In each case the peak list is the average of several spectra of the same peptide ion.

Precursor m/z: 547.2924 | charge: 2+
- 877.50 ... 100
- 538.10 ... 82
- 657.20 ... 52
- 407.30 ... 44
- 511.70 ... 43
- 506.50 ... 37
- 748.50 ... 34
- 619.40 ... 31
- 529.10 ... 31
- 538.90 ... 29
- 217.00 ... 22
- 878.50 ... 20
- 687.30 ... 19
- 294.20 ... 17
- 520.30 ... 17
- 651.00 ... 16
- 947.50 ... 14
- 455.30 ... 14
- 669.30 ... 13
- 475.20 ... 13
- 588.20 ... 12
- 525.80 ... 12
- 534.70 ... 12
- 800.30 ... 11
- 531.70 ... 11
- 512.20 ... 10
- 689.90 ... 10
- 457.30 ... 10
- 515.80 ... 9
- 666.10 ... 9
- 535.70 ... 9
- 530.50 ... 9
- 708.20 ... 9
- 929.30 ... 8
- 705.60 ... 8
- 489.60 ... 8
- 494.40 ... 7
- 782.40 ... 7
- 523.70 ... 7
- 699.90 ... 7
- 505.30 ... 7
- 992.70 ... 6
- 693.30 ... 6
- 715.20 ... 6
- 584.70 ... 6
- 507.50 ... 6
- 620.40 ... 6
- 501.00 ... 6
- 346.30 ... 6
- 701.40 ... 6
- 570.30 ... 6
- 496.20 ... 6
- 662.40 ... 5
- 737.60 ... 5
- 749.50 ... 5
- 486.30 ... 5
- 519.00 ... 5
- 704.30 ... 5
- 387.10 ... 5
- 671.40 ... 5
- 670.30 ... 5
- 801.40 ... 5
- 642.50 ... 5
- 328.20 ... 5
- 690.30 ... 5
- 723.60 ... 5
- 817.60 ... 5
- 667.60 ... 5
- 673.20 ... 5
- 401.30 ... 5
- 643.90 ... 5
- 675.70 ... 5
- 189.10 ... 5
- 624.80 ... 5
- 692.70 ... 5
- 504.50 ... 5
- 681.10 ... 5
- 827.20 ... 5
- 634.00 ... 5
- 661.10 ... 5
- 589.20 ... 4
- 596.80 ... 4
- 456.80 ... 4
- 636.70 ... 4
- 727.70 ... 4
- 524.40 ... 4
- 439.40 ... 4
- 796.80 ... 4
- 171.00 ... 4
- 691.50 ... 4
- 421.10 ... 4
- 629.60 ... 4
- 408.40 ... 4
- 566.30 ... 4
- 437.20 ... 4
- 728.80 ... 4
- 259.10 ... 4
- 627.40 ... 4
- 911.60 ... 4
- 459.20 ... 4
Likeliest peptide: TDEELVLFK, probability 0.99
Mods: none
Elemental formula: C50H80N10O17
Theoretical neutral mass: 1092.5703 Da
Bond coverage: 7 of 8
Protein match: SWI/SNF chromatin-remodeling complex subunit snf22 (snf22, O94421)
Protein's organism: Schizosaccharomyces pombe
Annotation:
189.10 → a2
217.00 → b2
294.20 → y2
328.20 → b3-H2O
407.30 → y3
408.40 → y3 isotope
475.20 → b4
506.50 → y4
507.50 → y4 isotope
538.10 → precursor-H2O++
570.30 → b5-H2O
588.20 → b5
589.20 → b5 isotope
619.40 → y5
620.40 → y5 isotope
669.30 → b6-H2O
670.30 → b6-H2O isotope
687.30 → b6
748.50 → y6
749.50 → y6 isotope
782.40 → b7-H2O
800.30 → b7
801.40 → b7 isotope
877.50 → y7
878.50 → y7 isotope
947.50 → b8

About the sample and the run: Taxonomy: Schizosaccharomyces pombe. Fragmented using CID. MS2 resolution: low (0.5 m/z tolerance).